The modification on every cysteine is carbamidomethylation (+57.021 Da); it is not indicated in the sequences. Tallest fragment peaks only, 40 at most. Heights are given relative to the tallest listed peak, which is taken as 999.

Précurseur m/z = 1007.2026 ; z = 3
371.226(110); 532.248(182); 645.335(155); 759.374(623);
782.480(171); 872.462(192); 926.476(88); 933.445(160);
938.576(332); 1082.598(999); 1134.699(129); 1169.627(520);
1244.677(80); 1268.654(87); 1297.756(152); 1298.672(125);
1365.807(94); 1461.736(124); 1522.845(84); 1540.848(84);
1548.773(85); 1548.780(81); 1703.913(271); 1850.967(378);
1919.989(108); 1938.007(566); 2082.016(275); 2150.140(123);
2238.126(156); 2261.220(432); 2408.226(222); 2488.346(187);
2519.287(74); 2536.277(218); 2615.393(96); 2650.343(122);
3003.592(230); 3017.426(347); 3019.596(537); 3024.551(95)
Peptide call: GTIVIQAVRPVYSSSYESPLINLQDNR (high)
Bond coverage: 16 of 26
Precursor neutral mass: 3018.586 Da
Annotation:
371.226(110) (b4); 532.248(182) (y4); 645.335(155) (y5); 759.374(623) (y6);
782.480(171) (b8); 872.462(192) (y7); 926.476(88) (none); 933.445(160) (none);
938.576(332) (b9); 1082.598(999) (y9); 1134.699(129) (b11); 1169.627(520) (y10);
1244.677(80) (b23++); 1268.654(87) (y22++); 1297.756(152) (b12); 1298.672(125) (y11);
1365.807(94) (none); 1461.736(124) (y12); 1522.845(84) (none); 1540.848(84) (b15-H2O);
1548.773(85) (y13); 1548.780(81) (none); 1703.913(271) (b16-H2O); 1850.967(378) (b17);
1919.989(108) (b18-H2O); 1938.007(566) (b18); 2082.016(275) (y18); 2150.140(123) (none);
2238.126(156) (y19); 2261.220(432) (b21); 2408.226(222) (y21); 2488.346(187) (b23);
2519.287(74) (none); 2536.277(218) (y22); 2615.393(96) (none); 2650.343(122) (none);
3003.592(230) (none); 3017.426(347) (none); 3019.596(537) (precursor); 3024.551(95) (none)

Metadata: The sample under study is from Chryseobacterium nematophagum. The sample: material: culture supernatant (secreted proteins); genotype: wild type; time: overnight culture; extract: TCA precipitation. The peptides result from digestion with trypsin. Instrument used: timsTOF HT.